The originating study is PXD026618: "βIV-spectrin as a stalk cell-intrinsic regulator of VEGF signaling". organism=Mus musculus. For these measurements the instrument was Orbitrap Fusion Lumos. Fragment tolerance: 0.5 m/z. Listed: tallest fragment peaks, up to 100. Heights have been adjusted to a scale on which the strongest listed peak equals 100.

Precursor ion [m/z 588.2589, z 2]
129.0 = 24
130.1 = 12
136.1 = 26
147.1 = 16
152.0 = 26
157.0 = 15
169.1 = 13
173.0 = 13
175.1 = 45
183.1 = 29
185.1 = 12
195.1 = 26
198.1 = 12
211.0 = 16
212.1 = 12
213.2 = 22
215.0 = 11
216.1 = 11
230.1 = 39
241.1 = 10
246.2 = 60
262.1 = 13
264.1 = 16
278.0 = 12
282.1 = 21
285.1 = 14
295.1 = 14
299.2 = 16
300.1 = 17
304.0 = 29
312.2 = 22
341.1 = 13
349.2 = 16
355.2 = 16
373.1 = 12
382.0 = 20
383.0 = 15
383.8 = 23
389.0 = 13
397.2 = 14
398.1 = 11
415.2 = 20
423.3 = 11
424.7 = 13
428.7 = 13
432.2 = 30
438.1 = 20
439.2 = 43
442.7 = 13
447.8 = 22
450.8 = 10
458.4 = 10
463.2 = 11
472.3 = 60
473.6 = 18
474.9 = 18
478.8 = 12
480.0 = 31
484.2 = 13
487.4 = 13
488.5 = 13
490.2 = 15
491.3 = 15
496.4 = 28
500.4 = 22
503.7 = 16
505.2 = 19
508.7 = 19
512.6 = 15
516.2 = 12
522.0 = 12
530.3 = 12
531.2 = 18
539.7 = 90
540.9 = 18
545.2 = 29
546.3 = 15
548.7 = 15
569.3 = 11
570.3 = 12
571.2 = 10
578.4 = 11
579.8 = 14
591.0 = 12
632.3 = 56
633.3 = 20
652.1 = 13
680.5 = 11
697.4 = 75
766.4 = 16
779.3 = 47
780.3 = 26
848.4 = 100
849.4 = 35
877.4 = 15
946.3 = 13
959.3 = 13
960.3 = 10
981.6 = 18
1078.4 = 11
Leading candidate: TQS[Phospho]FSLQER, confident
Modified residues: phosphorylation on S3; Calculated monoisotopic mass: 1174.5020 Da; Intensity explained: 30%; Bond coverage: 7 of 8; Taxon: Mus musculus; Precursor neutral mass: 1174.503 Da; Order not fixed by the main ion series: T1-Q2
Peak labels:
ion	m/z
y1	175.1
y2	304.0
y3	432.2
y4	545.2
y5	632.3
y6	779.3
y7	946.3
b2	230.1
b3	397.2
y1-H2O	157.0
y3-NH3	415.2
y7-H3PO4	848.4
b3-H3PO4	299.2
precursor-H3PO4 2+	539.7
y5 isotope	633.3
y6 isotope	780.3
y7-H3PO4 isotope	849.4